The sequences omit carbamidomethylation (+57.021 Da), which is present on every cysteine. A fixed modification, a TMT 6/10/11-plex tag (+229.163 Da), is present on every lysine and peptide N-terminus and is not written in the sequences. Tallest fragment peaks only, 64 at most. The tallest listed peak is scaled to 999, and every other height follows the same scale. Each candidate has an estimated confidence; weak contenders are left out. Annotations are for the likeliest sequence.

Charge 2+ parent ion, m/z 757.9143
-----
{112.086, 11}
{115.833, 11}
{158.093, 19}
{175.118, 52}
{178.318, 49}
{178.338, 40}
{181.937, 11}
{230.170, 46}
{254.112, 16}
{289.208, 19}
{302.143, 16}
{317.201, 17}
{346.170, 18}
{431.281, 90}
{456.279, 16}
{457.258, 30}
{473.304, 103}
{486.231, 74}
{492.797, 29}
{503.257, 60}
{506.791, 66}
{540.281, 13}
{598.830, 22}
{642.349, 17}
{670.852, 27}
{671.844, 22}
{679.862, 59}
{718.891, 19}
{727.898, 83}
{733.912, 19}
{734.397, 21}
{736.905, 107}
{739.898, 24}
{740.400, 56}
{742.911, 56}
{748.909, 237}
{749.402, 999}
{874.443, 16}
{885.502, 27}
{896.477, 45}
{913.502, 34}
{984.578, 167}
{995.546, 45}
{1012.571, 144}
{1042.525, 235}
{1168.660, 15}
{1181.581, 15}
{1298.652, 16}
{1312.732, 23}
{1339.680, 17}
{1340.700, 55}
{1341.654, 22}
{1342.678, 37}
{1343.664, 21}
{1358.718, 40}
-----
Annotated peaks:
  749.402 precursor-NH3++
  748.909 precursor-H2O++
  1042.525 y12
  984.578 a9
  1012.571 b9
  473.304 b2
  486.231 y5-NH3
  506.791 b9++
  503.257 y5
  1340.700 b13
  175.118 y1
  230.170 intact tag
  995.546 b9-NH3
  896.477 b8-NH3
  913.502 b8
  457.258 b8++
  670.852 b13++
  885.502 a8
  598.830 b11++
  158.093 y1-NH3
  289.208 a1
  317.201 b1
  642.349 b12++
  874.443 y10
  302.143 y3-NH3
  456.279 b2-NH3
  1181.581 y13-NH3
  112.086 imm R-NH3
First choice: SRPAGGSAVPSSGR, probability 0.99
Modifications: only the fixed ones
Elemental formula: C59[13C]4H108N21[15N]O21
Calculated monoisotopic mass: 1513.8164 Da
Precursor mass error: -1.5 ppm
Intensity explained: 74%
Backbone bonds with an ion: 8 of 13
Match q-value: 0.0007
Source protein: Tensin-1 (TNS1, Q9HBL0)
Residues: 590-603
Organism: Homo sapiens

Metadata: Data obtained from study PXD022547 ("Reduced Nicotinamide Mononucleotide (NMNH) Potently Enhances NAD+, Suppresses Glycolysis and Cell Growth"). Species sampled: Homo sapiens. Recorded for this sample: material: cultured cells. The digestion used trypsin. Spectra from Orbitrap Fusion Lumos, fragmentation method HCD.